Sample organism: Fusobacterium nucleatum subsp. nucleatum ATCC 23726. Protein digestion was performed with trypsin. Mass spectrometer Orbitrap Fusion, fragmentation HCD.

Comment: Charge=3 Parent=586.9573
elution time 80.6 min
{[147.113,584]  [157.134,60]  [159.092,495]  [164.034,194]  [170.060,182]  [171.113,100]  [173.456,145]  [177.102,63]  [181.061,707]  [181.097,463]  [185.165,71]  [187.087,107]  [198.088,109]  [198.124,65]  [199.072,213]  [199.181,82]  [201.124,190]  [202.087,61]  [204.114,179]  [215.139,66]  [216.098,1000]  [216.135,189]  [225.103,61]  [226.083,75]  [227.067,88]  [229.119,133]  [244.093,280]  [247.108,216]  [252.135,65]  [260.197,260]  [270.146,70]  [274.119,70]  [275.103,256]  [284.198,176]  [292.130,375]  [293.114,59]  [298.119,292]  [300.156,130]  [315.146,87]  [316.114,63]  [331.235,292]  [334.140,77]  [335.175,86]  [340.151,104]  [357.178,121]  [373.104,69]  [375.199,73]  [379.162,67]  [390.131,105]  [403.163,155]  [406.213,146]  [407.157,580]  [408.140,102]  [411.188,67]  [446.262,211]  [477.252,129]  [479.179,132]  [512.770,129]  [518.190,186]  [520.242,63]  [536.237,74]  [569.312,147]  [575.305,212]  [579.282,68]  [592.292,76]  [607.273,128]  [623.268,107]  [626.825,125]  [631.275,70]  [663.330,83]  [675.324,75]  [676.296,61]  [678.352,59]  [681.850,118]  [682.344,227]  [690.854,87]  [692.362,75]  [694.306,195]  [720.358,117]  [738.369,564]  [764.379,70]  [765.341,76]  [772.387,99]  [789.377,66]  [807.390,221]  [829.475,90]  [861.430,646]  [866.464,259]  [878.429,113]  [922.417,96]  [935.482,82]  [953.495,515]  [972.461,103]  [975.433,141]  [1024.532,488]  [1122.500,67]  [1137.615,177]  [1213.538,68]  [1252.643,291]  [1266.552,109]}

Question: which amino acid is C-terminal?
That is lysine (K).

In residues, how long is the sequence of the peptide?
Peptide length = 15 residues.

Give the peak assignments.
* 147.113 = y1
* 260.197 = y2
* 331.235 = y3
* 446.262 = y4
* 575.305 = y5
* 738.369 = y6
* 866.464 = y7
* 953.495 = y8
* 477.252 = y8^2
* 1024.532 = y9
* 512.770 = y9^2
* 1137.615 = y10
* 569.312 = y10^2
* 1252.643 = y11
* 626.825 = y11^2
* 690.854 = y12^2
* 772.387 = y13^2
* 216.098 = b2
* 379.162 = b3
* 720.358 = y6-H2O
* 935.482 = y8-H2O
* 681.850 = y12-H2O^2
* 682.344 = y12-NH3^2
* 198.088 = b2-H2O
* 199.072 = b2-NH3
* 300.156 = internal-DLA
* 316.114 = internal-EDA
* 357.178 = internal-QDL
* 390.131 = internal-YED-H2O
* 407.157 = internal-YQD
* 408.140 = internal-YED
* 479.179 = internal-YEDA
* 520.242 = internal-YQDL
* 536.237 = internal-KYED

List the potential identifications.
1) SQYQDLASKYEDALK (prob. 0.99)